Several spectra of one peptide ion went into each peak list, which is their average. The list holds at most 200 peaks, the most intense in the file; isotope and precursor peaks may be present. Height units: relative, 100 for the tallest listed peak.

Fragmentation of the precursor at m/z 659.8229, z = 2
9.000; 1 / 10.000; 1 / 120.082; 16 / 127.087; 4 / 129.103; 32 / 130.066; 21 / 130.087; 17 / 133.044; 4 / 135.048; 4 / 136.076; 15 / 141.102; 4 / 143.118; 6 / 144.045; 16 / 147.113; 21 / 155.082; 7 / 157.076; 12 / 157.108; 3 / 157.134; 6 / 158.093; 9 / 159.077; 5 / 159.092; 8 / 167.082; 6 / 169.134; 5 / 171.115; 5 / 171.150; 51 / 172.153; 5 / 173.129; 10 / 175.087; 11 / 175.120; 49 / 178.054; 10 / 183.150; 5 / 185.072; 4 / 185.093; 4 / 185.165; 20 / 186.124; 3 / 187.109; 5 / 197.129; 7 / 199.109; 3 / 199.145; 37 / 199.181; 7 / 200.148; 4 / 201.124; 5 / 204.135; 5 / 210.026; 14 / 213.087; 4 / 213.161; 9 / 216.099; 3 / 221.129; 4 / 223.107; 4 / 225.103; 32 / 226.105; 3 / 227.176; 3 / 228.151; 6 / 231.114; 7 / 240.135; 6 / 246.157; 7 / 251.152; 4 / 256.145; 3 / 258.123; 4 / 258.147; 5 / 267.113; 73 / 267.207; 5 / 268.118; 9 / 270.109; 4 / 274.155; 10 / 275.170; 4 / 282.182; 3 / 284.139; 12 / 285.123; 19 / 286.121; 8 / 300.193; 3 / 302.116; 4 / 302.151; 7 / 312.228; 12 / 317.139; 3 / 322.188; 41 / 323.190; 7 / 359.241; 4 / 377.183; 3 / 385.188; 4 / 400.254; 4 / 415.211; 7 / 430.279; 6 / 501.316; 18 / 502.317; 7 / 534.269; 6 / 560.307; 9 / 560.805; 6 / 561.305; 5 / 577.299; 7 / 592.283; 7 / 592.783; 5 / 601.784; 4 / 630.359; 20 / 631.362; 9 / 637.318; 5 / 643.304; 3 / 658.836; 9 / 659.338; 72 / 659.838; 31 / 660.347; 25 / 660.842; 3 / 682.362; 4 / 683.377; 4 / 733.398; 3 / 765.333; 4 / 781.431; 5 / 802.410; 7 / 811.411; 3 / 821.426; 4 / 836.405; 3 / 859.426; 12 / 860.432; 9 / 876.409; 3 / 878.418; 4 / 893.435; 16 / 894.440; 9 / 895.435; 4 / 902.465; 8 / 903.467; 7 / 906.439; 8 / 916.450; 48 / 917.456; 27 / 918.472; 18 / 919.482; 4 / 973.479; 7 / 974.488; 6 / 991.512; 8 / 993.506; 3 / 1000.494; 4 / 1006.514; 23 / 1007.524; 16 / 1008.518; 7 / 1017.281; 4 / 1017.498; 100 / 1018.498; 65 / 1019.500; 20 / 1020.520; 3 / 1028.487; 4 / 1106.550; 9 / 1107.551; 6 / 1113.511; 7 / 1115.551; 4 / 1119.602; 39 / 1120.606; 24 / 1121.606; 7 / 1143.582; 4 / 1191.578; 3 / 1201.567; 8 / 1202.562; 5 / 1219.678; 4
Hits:
1) VW[Oxidation]TGGGDEAALAR - 99%
Modified residues: oxidation on W2 | Elemental formula: C56H87N17O20 | Protein's organism: Escherichia coli
Labelled peaks: 1017.498 -> y11, 1018.498 -> y11 isotope, 175.120 -> y1, 916.450 -> y10, 917.456 -> y10 isotope, 1019.500 -> y11 2nd isotope, 630.359 -> y6, 501.316 -> y5, 918.472 -> y10 2nd isotope, 284.139 -> b2-H2O, 859.426 -> y9, 274.155 -> a2, 860.432 -> y9 isotope, 631.362 -> y6 isotope, 158.093 -> y1-NH3, 159.092 -> immonium W, 1201.567 -> y12-H2O, 802.410 -> y8, 302.151 -> b2, 246.157 -> y2, 502.317 -> y5 isotope, 228.151 -> y2-H2O, 430.279 -> y4, 1202.562 -> y12-H2O isotope, 919.482 -> y10 3rd isotope, 359.241 -> y3, 385.188 -> b3-H2O, 601.784 -> y12-NH3++, 1020.520 -> y11 3rd isotope, 157.108 -> y1-H2O, 216.099 -> TGG internal

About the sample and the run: The sample was obtained from Escherichia coli. Tandem mass spectra were obtained by HCD.